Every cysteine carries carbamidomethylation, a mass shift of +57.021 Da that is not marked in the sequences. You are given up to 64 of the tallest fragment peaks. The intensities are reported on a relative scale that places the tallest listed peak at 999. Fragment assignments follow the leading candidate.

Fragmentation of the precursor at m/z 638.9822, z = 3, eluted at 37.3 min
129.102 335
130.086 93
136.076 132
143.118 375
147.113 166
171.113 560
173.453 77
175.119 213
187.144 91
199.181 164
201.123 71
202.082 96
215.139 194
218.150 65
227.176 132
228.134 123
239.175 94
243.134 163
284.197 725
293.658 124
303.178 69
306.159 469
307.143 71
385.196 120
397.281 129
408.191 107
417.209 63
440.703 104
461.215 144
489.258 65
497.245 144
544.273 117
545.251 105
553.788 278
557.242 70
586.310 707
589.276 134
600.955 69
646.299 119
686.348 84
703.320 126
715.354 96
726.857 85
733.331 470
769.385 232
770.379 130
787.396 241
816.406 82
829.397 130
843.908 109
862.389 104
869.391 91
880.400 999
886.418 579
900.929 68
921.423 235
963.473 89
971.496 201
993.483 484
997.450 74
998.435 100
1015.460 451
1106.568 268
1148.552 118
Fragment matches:
175.119: y1
303.178: y2
489.258: y3
586.310: y4
293.658: y4++
715.354: y5
829.397: y6
886.418: y7
1015.460: y8
202.082: b2
417.209: b4
686.348: b7
787.396: b8
869.391: y7-NH3
997.450: y8-H2O
998.435: y8-NH3
769.385: b8-H2O
385.196: b8-H2O++
Best candidate: SNKSPTATIEGNEPWQR, 99%
Formula: C81H127N25O29
Share of listed intensity explained: 28%
Measured neutral mass: 1913.925 Da

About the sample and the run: Species listed for the study: Sulfurospirillum multivorans and Sulfurospirillum cavolei NBRC 109482. Sample details: material: cells; extract: crude extract, short SDS gel cleanup. The protease used was trypsin. Fragment spectra were generated by HCD and measured on Orbitrap Fusion.